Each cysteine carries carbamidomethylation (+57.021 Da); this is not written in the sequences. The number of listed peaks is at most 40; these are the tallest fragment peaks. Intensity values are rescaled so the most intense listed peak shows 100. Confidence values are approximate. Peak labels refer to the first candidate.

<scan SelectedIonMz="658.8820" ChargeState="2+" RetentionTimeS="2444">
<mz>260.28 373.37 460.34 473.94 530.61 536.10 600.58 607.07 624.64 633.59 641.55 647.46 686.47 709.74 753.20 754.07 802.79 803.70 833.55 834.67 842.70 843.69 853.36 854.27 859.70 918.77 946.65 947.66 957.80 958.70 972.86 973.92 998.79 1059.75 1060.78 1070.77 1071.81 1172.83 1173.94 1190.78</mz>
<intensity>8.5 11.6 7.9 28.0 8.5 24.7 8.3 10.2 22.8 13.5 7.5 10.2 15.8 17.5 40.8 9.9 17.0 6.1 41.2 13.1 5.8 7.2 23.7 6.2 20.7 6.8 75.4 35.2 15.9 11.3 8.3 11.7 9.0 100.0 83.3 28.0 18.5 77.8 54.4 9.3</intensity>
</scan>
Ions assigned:
y2 +LK: 260.28
y3 +L: 373.37
y5 +LN: 600.58
y7 +NQ: 842.70
y8 +D: 957.80
y9 +L: 1070.77
y9++: 536.10
y8 isotope: 958.70
y9 isotope: 1071.81
Proposed peptide: FVLDNQLNLLK
Estimated probability: 0.80
Precursor neutral mass: 1315.749 Da

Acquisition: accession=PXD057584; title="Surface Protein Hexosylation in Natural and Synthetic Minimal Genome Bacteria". The study covers Mycoplasmoides genitalium G37 and Mycoplasma mycoides subsp. capri str. GM12. The study tests whether the surface protein hexosylation system, which uses hexoses cleaved from exogenous oligosaccharides, is conserved in minimal-genome mycoplasmas, including the synthetic minimal bacterium JCVI-Syn3A. Membrane-enriched proteins were digested and analysed by LC-MS/MS to find hexosylated peptides and sites. Recorded for this sample: strain: JCVI-Syn3A; material: membrane-enriched cell fraction; genotype: synthetic minimal genome; medium: SP4 medium with 3 mg/mL maltose; time: stationary phase; extract: trypsin/Lys-C digest, C18 cleanup. The peptides result from digestion with trypsin. MS instrument: LTQ Orbitrap Velos Pro. The fragment scans are low resolution (about ±0.5 m/z).